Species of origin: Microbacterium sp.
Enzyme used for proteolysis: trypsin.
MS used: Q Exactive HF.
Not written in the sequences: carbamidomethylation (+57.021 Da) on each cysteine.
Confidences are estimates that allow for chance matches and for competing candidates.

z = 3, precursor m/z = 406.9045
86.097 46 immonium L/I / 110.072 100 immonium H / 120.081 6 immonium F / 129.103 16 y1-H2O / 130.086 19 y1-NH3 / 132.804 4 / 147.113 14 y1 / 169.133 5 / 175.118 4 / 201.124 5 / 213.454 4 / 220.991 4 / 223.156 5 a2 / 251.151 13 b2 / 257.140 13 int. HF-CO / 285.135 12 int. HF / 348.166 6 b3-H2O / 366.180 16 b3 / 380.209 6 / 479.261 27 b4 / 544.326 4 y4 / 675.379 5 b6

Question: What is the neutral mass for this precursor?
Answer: A neutral mass of 1217.692 Da follows from (m/z − 1.00728) × 3.

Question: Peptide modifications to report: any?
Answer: No.

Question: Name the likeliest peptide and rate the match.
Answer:
* HLDIPVHFLK | 99%

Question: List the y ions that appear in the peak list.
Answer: y1 and y4.

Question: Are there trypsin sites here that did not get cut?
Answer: Zero.

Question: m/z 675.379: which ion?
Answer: m/z 675.379, ion b6, the first 6 residues (HLDIPV), charge 1+.

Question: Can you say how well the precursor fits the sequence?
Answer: The mass error is -0.3 ppm, as the calculated m/z is 406.9046.